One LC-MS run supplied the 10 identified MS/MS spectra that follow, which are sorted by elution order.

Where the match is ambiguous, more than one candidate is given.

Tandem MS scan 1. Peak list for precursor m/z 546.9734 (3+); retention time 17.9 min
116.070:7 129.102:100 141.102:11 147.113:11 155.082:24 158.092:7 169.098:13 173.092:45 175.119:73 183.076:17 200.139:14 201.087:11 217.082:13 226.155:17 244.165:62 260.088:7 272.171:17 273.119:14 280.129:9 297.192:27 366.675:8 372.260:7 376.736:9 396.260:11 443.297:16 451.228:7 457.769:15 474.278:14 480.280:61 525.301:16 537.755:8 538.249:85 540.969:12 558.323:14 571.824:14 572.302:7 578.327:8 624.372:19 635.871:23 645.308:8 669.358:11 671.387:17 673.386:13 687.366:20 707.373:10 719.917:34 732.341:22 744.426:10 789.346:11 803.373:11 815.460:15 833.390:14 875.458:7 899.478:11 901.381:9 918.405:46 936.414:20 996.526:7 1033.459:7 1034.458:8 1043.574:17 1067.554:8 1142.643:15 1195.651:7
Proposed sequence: EAPAKVEVKEDAKPK, 0.99
PTMs: none | Elemental formula: C72H123N19O24 | Calculated mass: 1637.8988 Da
Assigned peaks: y1-H2O at 129.102 | y1 at 147.113 | a2 at 173.092 | b2-H2O at 183.076 | b2 at 201.087 | y2-H2O at 226.155 | y2 at 244.165 | b3-H2O at 280.129 | PAK internal at 297.192 | y3 at 372.260 | PAKV internal at 396.260 | y4 at 443.297 | y8(2+) at 457.769 | y13(3+) at 480.280 | PAKVE internal at 525.301 | precursor-H2O(3+) at 540.969 | y5 at 558.323 | y10(2+) at 571.824 | b6-H2O at 578.327 | PAKVEV internal at 624.372 | y11(2+) at 635.871 | y6-H2O at 669.358 | y12(2+) at 671.387 | y6 at 687.366 | b7-H2O at 707.373 | y13(2+) at 719.917 | y7 at 815.460 | y9 at 1043.574 | y10 at 1142.643

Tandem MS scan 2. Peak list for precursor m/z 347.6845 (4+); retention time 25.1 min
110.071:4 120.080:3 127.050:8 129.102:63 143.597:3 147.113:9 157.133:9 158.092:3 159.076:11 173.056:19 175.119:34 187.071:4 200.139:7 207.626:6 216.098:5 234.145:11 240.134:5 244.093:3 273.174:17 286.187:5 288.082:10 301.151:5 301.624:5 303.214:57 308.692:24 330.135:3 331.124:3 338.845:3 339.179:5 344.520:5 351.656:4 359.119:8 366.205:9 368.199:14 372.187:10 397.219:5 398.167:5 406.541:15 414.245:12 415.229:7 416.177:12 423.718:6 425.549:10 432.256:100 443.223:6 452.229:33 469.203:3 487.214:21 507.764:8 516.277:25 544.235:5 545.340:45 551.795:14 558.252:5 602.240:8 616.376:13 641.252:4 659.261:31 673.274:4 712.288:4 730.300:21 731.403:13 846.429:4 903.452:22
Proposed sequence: IGN[Deamidated]AKGDDALEKR, 0.99
PTMs: deamidation on N3 | Elemental formula: C57H98N18O22 | Calculated mass: 1386.7103 Da
Assigned peaks: y2-NH3(2+) at 143.597 | y1-NH3 at 158.092 | N[Deamidated]A-CO internal at 159.076 | GN[Deamidated] internal at 173.056 | y1 at 175.119 | N[Deamidated]A internal at 187.071 | AK internal at 200.139 | y3-H2O(2+) at 207.626 | GN[Deamidated]A internal at 244.093 | y4(2+) at 273.174 | y2-NH3 at 286.187 | GDD internal at 288.082 | KGD internal at 301.151 | y2 at 303.214 | y5(2+) at 308.692 | y9(3+) at 344.520 | GDDA internal at 359.119 | y6(2+) at 366.205 | y10(3+) at 368.199 | GN[Deamidated]AK internal at 372.187 | y11(3+) at 406.541 | y3-H2O at 414.245 | y3-NH3 at 415.229 | KGDD internal at 416.177 | y7(2+) at 423.718 | y12(3+) at 425.549 | y3 at 432.256 | y8-H2O(2+) at 443.223 | y8(2+) at 452.229 | y9-NH3(2+) at 507.764 | y9(2+) at 516.277 | y4 at 545.340 | y10(2+) at 551.795 | y5 at 616.376 | y6 at 731.403 | y7 at 846.429 | y8 at 903.452

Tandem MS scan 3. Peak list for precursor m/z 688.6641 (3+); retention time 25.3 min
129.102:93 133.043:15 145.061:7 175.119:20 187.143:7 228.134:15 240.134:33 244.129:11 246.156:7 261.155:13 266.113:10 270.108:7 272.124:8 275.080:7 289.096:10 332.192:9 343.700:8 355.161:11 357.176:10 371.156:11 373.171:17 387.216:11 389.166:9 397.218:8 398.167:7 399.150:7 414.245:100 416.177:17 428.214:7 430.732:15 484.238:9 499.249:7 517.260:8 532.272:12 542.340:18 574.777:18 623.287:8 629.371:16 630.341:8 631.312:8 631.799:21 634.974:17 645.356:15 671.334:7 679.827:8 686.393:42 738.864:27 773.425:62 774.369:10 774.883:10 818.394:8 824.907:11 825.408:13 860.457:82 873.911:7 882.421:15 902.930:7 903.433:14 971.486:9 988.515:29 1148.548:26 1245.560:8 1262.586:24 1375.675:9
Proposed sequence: [Carbamyl]-EKDTATLNC[Carbamidomethyl]QSSGSKPAAR, 0.99
PTMs: carbamylation on the N-terminus and carbamidomethylation on C9 | Elemental formula: C81H138N28O33S | Calculated mass: 2062.9702 Da
Assigned peaks: imm(C(cam)) at 133.043 | a1 at 145.061 | y1 at 175.119 | LN internal at 228.134 | PAA internal at 240.134 | KD internal at 244.129 | y2 at 246.156 | NC[Carbamidomethyl] internal at 275.080 | C[Carbamidomethyl]Q internal at 289.096 | y7(2+) at 343.700 | y8(2+) at 387.216 | DTAT internal at 389.166 | y4-NH3 at 397.218 | b3-H2O at 398.167 | b3-NH3 at 399.150 | y4 at 414.245 | b3 at 416.177 | y9(2+) at 430.732 | y5 at 542.340 | y11(2+) at 574.777 | y12-NH3(2+) at 623.287 | y6 at 629.371 | y18(3+) at 631.312 | y12(2+) at 631.799 | y13-NH3(2+) at 679.827 | y7 at 686.393 | y14(2+) at 738.864 | y8 at 773.425 | y16(2+) at 824.907 | y16(2+) 13C at 825.408 | y9 at 860.457 | y17-NH3(2+) at 873.911 | y17(2+) at 882.421 | y10-NH3 at 971.486 | y10 at 988.515 | y11 at 1148.548 | y12-NH3 at 1245.560 | y12 at 1262.586 | y13 at 1375.675

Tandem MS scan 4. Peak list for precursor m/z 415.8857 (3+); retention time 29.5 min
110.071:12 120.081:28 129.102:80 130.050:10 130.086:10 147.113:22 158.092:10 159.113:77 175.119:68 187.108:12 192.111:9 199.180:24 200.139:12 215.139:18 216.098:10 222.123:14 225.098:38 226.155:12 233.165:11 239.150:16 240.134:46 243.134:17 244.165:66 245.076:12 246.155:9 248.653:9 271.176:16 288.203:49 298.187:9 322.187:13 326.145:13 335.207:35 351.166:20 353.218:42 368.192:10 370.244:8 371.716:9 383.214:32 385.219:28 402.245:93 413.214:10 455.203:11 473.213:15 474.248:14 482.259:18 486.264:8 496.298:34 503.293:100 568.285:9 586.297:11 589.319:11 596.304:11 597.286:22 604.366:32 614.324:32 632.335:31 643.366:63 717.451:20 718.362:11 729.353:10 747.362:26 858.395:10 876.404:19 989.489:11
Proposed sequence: QKLQ[Deamidated]DETNLR, 0.99
PTMs: deamidation on Q4 | Elemental formula: C51H88N16O20 | Calculated mass: 1244.6361 Da
Assigned peaks: b2-H2O(2+) at 120.081 | y1-NH3 at 158.092 | y1 at 175.119 | LQ[Deamidated]-CO internal at 215.139 | TN internal at 216.098 | b2-H2O at 239.150 | b2-NH3 at 240.134 | LQ[Deamidated] internal at 243.134 | Q[Deamidated]D internal at 245.076 | y2-NH3 at 271.176 | y2 at 288.203 | b3-NH3 at 353.218 | b3 at 370.244 | y3-NH3 at 385.219 | y3 at 402.245 | b4-NH3 at 482.259 | y4-NH3 at 486.264 | y4 at 503.293 | b5-H2O at 596.304 | b5-NH3 at 597.286 | y5 at 632.335 | y6-H2O at 729.353 | y6 at 747.362 | y7-H2O at 858.395 | y7 at 876.404 | y8 at 989.489

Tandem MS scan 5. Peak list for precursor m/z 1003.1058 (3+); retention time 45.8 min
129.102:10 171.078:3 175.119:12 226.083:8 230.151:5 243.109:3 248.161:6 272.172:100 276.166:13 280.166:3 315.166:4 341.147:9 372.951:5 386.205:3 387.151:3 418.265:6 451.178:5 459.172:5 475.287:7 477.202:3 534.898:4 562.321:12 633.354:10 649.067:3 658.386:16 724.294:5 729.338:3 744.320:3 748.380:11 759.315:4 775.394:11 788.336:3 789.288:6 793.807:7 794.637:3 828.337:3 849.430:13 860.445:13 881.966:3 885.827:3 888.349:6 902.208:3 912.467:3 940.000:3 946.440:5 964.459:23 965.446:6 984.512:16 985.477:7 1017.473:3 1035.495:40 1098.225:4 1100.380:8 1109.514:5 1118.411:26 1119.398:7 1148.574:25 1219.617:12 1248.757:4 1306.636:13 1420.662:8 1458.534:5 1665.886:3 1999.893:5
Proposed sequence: EDEKGDDVDDPENQNSALADTDASGGLTK isolated at M+1, 0.90
PTMs: none | Elemental formula: C119H188N34O57 | Calculated mass: 3005.2858 Da
Assigned peaks: y1-H2O at 129.102 | y2-H2O at 230.151 | NQ internal at 243.109 | y2 at 248.161 | EKG internal at 315.166 | PEN internal at 341.147 | NSAL internal at 386.205 | GDDV internal at 387.151 | y4 at 418.265 | y5 at 475.287 | y6 at 562.321 | y7 at 633.354 | y8 at 748.380 | b7 at 789.288 | b14(2+) at 793.807 | y9 at 849.430 | b16-NH3(2+) at 885.827 | b8 at 888.349 | y10-H2O at 946.440 | y10 at 964.459 | y11-H2O at 1017.473 | y11 at 1035.495 | y22(2+) at 1109.514 | b10 at 1118.411 | y12 at 1148.574 | y13 at 1219.617 | y14 at 1306.636 | b13 at 1458.534

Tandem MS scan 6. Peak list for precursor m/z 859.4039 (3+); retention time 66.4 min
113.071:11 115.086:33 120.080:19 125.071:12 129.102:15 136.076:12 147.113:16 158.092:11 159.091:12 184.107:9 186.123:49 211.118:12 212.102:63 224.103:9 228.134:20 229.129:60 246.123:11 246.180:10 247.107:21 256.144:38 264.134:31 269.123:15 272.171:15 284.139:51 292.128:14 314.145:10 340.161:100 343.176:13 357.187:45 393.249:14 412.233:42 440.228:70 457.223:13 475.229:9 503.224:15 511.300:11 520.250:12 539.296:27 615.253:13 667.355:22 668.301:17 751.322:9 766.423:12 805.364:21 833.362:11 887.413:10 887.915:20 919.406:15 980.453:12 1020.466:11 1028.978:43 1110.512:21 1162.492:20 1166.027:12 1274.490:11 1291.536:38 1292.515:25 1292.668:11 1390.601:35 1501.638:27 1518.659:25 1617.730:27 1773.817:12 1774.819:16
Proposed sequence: AR[Deamidated]QYPWGVVQVENENHC[Carbamidomethyl]DFVK, 0.99
PTMs: citrullination on R2 and carbamidomethylation on C17 | Elemental formula: C114H166N32O35S | Calculated mass: 2575.1914 Da
Assigned peaks: imm(F) at 120.080 | y1-H2O at 129.102 | imm(Y) at 136.076 | y1 at 147.113 | imm(W) at 159.091 | b2-H2O at 211.118 | b2-NH3 at 212.102 | VQ internal at 228.134 | b2 at 229.129 | y2 at 246.180 | PW-CO internal at 256.144 | QY-CO internal at 264.134 | PW internal at 284.139 | QY internal at 292.128 | b3-NH3 at 340.161 | WGV internal at 343.176 | b3 at 357.187 | y3 at 393.249 | PWGV internal at 440.228 | b4-NH3 at 503.224 | b4 at 520.250 | PWGVV internal at 539.296 | PWGVVQ internal at 667.355 | y5 at 668.301 | y12-NH3(2+) at 751.322 | y6 at 805.364 | y15(2+) at 887.413 | y15(2+) 13C at 887.915 | y7 at 919.406 | y16(2+) at 980.453 | y17-NH3(2+) at 1020.466 | y17(2+) at 1028.978 | y18(2+) at 1110.512 | y9 at 1162.492 | y10 at 1291.536 | y11 at 1390.601 | y12-NH3 at 1501.638 | y12 at 1518.659 | y13 at 1617.730 | y15 at 1773.817 | y15 13C at 1774.819

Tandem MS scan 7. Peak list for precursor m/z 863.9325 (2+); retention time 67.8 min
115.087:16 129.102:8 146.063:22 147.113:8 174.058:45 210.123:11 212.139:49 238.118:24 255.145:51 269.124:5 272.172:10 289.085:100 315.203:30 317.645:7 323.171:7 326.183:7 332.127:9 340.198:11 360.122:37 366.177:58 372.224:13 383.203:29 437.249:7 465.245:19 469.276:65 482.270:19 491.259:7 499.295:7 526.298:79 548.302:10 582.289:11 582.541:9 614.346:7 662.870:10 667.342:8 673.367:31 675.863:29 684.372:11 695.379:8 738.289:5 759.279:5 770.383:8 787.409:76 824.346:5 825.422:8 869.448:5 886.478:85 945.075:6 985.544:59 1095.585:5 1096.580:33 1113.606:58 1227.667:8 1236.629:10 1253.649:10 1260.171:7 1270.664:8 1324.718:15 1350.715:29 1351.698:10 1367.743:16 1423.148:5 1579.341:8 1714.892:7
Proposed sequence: [Carbamyl]-MDAPRQVVNFGPGPAK, 0.90
PTMs: carbamylation on the N-terminus | Elemental formula: C75H119N23O22S | Calculated mass: 1725.8621 Da
Assigned peaks: y1-H2O at 129.102 | y1 at 147.113 | y3 at 315.203 | PGPA internal at 323.171 | y4 at 372.224 | y5 at 469.276 | y6 at 526.298 | y7 at 673.367 | y8-NH3 at 770.383 | y8 at 787.409 | y9-NH3 at 869.448 | y9 at 886.478 | y10 at 985.544 | y11-NH3 at 1096.580 | y11 at 1113.606

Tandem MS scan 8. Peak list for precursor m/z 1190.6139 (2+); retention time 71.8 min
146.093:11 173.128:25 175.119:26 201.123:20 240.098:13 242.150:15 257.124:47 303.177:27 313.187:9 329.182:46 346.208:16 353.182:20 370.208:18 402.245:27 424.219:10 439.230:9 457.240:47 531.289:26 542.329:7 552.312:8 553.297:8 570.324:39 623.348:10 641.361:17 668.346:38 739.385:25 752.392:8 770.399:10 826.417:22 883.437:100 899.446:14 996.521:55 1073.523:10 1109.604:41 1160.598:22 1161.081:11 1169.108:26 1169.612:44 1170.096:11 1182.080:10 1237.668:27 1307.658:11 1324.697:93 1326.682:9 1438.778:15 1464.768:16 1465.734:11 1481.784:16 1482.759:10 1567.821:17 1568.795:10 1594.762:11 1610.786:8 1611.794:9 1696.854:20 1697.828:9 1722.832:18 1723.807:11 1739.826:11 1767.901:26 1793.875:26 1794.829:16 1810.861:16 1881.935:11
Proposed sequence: SLQQLAEER[Deamidated]SQLLGSAHEVQR, 0.99
PTMs: citrullination on R9 | Elemental formula: C99H166N32O36 | Calculated mass: 2379.2143 Da
Assigned peaks: a2 at 173.128 | y1 at 175.119 | b2 at 201.123 | LQ internal at 242.150 | QQ internal at 257.124 | y2 at 303.177 | QLA internal at 313.187 | b3 at 329.182 | LQQ internal at 370.208 | y3 at 402.245 | b4-H2O at 439.230 | b4 at 457.240 | y4 at 531.289 | a5 at 542.329 | b5-H2O at 552.312 | b5-NH3 at 553.297 | b5 at 570.324 | b6-H2O at 623.348 | b6 at 641.361 | y5 at 668.346 | y6 at 739.385 | b7-H2O at 752.392 | b7 at 770.399 | y7 at 826.417 | y8 at 883.437 | b8 at 899.446 | y9 at 996.521 | y10 at 1109.604 | y11 at 1237.668 | y12-NH3 at 1307.658 | y12 at 1324.697 | y13 at 1481.784 | y15-NH3 at 1722.832 | y16-NH3 at 1793.875

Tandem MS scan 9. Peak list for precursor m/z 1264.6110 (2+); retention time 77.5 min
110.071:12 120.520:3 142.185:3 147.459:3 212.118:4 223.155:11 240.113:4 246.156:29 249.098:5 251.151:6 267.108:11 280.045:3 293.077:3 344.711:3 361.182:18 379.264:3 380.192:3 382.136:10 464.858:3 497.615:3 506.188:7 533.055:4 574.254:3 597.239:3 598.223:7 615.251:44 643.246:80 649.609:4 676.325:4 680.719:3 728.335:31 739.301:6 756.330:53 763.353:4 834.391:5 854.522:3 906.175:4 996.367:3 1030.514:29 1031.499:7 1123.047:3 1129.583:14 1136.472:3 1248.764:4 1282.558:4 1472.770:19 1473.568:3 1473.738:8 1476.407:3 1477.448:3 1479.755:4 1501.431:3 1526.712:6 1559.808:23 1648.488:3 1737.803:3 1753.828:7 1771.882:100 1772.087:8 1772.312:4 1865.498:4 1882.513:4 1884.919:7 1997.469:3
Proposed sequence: FNDEHIPDSPFVVPVASLSDDAR isolated at M+1, 0.90
PTMs: none | Elemental formula: C112H167N29O38 | Calculated mass: 2526.2027 Da
Assigned peaks: imm(H) at 110.071 | HI-CO internal at 223.155 | y2 at 246.156 | EH-H2O internal at 249.098 | HI internal at 251.151 | EH internal at 267.108 | y3 at 361.182 | EHI internal at 380.192 | DEH internal at 382.136 | b4 at 506.188 | a5 at 615.251 | b5 at 643.246 | y6 at 676.325 | a6 at 728.335 | b6-NH3 at 739.301 | b6 at 756.330 | y7 at 763.353 | y8 at 834.391 | y10 at 1030.514 | y11 at 1129.583 | y14 at 1472.770 | y15 at 1559.808 | y17 at 1771.882

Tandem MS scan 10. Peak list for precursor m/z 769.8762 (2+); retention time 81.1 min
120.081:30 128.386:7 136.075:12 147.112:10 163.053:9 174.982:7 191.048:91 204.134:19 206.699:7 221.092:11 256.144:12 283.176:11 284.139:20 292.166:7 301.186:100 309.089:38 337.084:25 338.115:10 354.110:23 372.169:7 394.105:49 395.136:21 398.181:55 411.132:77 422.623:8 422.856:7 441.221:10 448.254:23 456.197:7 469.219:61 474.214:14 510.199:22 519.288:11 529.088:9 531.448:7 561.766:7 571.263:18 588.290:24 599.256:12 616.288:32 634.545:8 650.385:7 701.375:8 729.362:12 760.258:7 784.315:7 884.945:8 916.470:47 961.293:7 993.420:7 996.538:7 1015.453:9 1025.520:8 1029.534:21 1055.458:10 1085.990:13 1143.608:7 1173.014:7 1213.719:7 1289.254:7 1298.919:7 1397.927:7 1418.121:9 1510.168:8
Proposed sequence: [Carbamyl]-M[Oxidation]YGVLPWNAFPGK, 0.99
PTMs: carbamylation on the N-terminus and oxidation on M1 | Elemental formula: C73H103N17O18S | Calculated mass: 1537.7388 Da
Assigned peaks: imm(F) at 120.081 | imm(Y) at 136.075 | y1 at 147.112 | a1 at 163.053 | b1 at 191.048 | y2 at 204.134 | YG internal at 221.092 | PW-CO internal at 256.144 | y3-H2O at 283.176 | PW internal at 284.139 | y3 at 301.186 | b2 at 354.110 | PWN internal at 398.181 | b3 at 411.132 | y4 at 448.254 | PWNA internal at 469.219 | b4 at 510.199 | y5 at 519.288 | PWNAF internal at 616.288 | y8 at 916.470

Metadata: Source species: Homo sapiens. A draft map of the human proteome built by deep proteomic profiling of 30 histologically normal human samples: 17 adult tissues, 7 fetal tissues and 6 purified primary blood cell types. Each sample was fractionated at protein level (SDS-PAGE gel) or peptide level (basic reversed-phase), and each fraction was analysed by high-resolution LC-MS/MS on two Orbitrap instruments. Sample conditions: clinical group: histologically normal; time: adult; material: spinal cord; extract: basic reversed-phase peptide fractionation; method: basic reversed-phase fractionation, LTQ Orbitrap Elite; fraction: 12. Digestion protease: trypsin. Fragmentation | HCD.